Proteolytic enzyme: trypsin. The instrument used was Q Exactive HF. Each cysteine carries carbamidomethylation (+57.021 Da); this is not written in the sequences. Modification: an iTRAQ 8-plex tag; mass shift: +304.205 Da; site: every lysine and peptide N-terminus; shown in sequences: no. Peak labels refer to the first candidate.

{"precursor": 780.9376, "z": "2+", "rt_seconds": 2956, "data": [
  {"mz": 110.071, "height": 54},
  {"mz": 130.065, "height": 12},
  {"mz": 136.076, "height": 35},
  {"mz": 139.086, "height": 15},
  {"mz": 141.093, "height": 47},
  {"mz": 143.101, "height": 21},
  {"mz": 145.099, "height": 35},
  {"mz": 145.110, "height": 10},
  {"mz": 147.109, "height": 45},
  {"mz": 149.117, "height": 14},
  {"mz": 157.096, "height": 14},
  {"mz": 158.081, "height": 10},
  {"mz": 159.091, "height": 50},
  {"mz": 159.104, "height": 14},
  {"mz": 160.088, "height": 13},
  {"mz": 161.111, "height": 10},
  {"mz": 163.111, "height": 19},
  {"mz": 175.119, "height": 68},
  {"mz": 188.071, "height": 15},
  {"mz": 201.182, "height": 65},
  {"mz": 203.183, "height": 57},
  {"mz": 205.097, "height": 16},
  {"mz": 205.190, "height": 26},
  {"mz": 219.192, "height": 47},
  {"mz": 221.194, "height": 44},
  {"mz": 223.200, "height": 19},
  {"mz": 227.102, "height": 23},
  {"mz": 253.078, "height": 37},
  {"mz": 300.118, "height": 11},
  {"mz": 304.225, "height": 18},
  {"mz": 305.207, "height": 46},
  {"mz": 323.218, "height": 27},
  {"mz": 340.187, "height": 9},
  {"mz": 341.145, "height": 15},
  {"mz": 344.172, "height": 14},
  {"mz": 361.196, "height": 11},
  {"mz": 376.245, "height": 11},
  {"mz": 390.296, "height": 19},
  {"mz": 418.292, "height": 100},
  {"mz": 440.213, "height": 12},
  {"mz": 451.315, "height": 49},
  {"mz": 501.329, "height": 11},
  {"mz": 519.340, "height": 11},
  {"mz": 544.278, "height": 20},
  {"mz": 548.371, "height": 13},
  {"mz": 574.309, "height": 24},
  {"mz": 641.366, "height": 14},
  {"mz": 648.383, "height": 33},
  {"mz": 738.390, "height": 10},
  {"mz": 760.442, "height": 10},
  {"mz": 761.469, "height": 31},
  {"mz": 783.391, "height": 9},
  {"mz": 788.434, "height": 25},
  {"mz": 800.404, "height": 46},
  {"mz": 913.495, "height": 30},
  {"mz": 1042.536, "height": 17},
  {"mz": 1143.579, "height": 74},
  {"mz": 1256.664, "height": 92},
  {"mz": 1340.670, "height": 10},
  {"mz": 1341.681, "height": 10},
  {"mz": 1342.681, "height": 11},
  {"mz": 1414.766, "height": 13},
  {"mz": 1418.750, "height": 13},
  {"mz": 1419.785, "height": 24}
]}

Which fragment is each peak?
418.292 b1+; 1143.579 y9+; 175.119 y1+; 159.091 immonium W; 800.404 y6+; 648.383 b3+; 761.469 b4+; 913.495 y7+; 574.309 y4+; 390.296 a1+; 1042.536 y8+; 341.145 int. PEN; 344.172 y2-NH3+; 440.213 int. PENV; 361.196 y2+; 501.329 b2-H2O+; 519.340 b2+; 340.187 int. ELP; 783.391 y6-NH3+

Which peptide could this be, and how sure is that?
LTELPENVWR - confident, 99%

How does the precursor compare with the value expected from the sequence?
Against the calculated m/z of 780.9380, the error is -0.5 ppm.

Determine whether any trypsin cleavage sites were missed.
Missed cleavages: none.